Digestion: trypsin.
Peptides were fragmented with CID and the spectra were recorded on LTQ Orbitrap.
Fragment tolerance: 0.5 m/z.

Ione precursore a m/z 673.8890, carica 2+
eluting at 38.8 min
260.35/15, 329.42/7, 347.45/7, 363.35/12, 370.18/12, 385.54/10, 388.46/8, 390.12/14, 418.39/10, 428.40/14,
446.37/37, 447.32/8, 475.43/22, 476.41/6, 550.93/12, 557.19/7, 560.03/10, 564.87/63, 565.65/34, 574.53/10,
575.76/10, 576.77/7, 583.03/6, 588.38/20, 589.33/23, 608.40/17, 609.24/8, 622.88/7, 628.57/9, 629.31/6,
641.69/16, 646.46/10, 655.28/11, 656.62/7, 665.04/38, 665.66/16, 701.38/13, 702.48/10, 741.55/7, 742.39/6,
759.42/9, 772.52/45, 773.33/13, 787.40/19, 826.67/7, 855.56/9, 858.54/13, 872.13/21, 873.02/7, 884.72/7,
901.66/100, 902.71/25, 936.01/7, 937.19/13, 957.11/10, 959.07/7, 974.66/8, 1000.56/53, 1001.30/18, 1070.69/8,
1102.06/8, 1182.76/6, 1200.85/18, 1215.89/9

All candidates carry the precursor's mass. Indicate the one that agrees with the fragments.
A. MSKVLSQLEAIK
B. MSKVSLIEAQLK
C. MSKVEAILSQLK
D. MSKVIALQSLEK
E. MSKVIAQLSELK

Selected: C, MSKVEAILSQLK. b and y ions that find a matching peak: 11 for A, 15 for B, 19 for C, 9 for D and 11 for E.

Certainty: 0.99
Assigned peaks: {"901.66": "y8+", "564.87": "y10++", "1000.56": "y9+", "772.52": "y7+", "665.04": "precursor-H2O++", "446.37": "b4+", "902.71": "y8+ 13C", "475.43": "y4+", "588.38": "y5+", "1200.85": "b11+", "608.40": "y11++", "260.35": "y2+", "428.40": "b4-H2O+", "773.33": "y7+ 13C", "701.38": "y6+", "370.18": "y3-H2O+", "646.46": "b6+", "418.39": "a4+", "759.42": "b7+", "1215.89": "y11+", "855.56": "b8-NH3+", "1070.69": "b10-NH3+", "447.32": "b4+ 13C", "388.46": "y3+", "557.19": "b5-H2O+", "347.45": "b3+", "741.55": "b7-H2O+", "884.72": "y8-NH3+", "329.42": "b3-H2O+", "476.41": "y4+ 13C", "1182.76": "b11-H2O+", "629.31": "b6-NH3+"}